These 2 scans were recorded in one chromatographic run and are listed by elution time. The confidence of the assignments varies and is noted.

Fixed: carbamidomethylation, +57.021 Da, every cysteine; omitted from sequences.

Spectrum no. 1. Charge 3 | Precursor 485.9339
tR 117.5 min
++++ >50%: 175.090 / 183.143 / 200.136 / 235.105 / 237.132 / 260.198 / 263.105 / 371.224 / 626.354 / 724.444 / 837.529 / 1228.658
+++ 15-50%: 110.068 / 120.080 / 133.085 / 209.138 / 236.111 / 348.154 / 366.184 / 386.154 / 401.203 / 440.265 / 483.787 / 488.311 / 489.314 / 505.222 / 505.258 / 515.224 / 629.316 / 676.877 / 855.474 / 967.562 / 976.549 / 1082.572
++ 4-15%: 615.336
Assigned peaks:
| m/z | ion |
|---|---|
| 120.080 | imm. F |
| 200.136 | a2 |
| 260.198 | y2 |
| 371.224 | y3-18 |
| 483.787 | y8^2+ |
| 488.311 | y4 |
| 724.444 | y6 |
| 837.529 | y7 |
| 1228.658 | y10 |
Sequences that fit:
  NLDFELVHVELK (prob. 0.85)
Precursor mass error: +2.0 ppm | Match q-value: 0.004

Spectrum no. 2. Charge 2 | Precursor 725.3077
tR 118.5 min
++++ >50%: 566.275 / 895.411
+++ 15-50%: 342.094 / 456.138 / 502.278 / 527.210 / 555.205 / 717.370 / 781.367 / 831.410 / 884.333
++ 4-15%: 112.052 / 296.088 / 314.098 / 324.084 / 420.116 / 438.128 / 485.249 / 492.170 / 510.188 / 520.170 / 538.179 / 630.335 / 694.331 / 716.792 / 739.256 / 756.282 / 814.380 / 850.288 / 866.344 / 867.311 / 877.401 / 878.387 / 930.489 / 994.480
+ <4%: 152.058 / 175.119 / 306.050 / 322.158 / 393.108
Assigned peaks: none
Sequences that fit: none found

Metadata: The sample was taken from Arabidopsis thaliana. Protein cleavage by trypsin. Mass spectrometer used: TripleTOF 5600.